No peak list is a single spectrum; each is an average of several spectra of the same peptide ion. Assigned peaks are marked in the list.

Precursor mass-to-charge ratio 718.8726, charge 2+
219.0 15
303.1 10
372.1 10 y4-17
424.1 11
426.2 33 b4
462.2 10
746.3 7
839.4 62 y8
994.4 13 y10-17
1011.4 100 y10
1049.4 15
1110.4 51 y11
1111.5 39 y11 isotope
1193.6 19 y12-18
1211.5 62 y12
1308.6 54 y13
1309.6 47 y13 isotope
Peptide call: KPTVTAFDTSNGAK - strong, 90%
Formula: C62H101N17O22; Explained intensity: 88%; Bonds covered: 5 of 13; Order not fixed by the main ion series: T5-A6, F7-K14

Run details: Species sampled: Zea mays. Spectra were acquired by HCD fragmentation. Expect fragment mass errors of up to 0.5 m/z.